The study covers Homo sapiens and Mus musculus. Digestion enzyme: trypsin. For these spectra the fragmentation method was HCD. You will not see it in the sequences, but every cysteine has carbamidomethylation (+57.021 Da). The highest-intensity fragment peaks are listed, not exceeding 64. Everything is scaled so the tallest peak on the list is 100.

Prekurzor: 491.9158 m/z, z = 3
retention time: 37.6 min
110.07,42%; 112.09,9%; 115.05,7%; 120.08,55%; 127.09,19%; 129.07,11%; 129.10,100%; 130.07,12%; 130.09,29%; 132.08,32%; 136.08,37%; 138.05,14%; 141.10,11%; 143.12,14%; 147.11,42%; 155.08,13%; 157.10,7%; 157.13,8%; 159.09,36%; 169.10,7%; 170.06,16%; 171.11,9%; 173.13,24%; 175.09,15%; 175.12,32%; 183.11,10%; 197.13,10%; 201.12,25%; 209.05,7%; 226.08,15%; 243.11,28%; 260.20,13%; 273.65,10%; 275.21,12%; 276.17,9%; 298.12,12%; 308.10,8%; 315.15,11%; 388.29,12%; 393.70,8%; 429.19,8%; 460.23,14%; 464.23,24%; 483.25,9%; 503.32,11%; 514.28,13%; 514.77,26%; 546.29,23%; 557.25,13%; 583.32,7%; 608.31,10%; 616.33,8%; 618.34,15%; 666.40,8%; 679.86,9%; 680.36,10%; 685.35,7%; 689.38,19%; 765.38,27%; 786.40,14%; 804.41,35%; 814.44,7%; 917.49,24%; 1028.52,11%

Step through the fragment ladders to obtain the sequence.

In neutral form, the 3+ precursor at m/z 491.9158 has a mass of 1472.726 Da.

From a start of water plus a proton (19.018), the y ions read from the C-terminal end:
y1 147.11: +128.09 = K
y2 275.21: +128.10 = K
y3 388.29: +113.08 = L/I
y4 503.32: +115.03 = D
y5 618.34: +115.02 = D
y6 689.38: +71.04 = A
y7 804.41: +115.03 = maybe D
y8 917.49: +113.08 = L/I
Between the last y ion and the whole peptide (MH+): 556.24 = a gap, left open

b ladder, read from the N-terminal end, beginning with a proton (1.007):
b2 243.11: +242.10 = a gap (could be N + Q, in either order)
b3 429.19: +186.08 = W
b4 557.25: +128.06 = Q

That gives {242.10}WQL{115.03}ADDLKK; these steps do not settle the rest. L is written for L/I.

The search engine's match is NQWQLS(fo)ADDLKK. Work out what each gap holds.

- NQ: calculated 242.102, observed 242.10
- S(fo): calculated 115.027, observed 115.03
The peptide's calculated mass is 1472.726 Da.

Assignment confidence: highly likely
Fragment matches:
y1-H2O: 129.10
y1-NH3: 130.09
y1: 147.11
imm. W: 159.09
b2-NH3: 226.08
b2: 243.11
y2: 275.21
y3: 388.29
y7-H2O^2+: 393.70
b3: 429.19
y4: 503.32
y9-H2O^2+: 514.28
y9-NH3^2+: 514.77
b4: 557.25
y10^2+: 616.33
y5: 618.34
y6: 689.38
y7-H2O: 786.40
y7: 804.41
y8: 917.49
y9-NH3: 1028.52